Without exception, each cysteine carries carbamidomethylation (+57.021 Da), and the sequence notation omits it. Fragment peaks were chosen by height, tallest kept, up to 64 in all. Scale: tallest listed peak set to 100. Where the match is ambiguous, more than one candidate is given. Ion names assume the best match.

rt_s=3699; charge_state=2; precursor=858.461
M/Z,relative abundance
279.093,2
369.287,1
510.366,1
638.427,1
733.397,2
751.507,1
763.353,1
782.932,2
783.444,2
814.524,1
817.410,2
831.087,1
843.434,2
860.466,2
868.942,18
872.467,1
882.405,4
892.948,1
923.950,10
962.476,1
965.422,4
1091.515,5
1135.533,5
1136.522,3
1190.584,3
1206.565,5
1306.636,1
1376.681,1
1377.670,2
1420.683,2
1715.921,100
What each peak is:
965.422: y9
1135.533: y11 +GI
1206.565: y12 +A
1376.681: y14 +GL
510.366: b5
638.427: b7 +AG
751.507: b8 +I
1715.921: prec
Candidate peptides:
- IIIGLAGIGDSTEATER	fairly high, 90%
Formula: C73H126N20O27 | Theoretical neutral mass: 1714.9101 Da | Matched intensity: 63% | Cleavages seen: 5 of 16 | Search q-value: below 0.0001 | Precursor neutral mass: 1714.907 Da | Residues whose order the peaks leave open: G4-L5, G9-R17

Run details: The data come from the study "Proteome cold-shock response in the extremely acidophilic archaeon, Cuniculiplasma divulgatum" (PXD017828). Sample: Cuniculiplasma divulgatum. Experimental condition: strain: S5 (JCM 30642T); material: cells; medium: modified DSMZ medium 88. Proteins were cut into peptides with trypsin.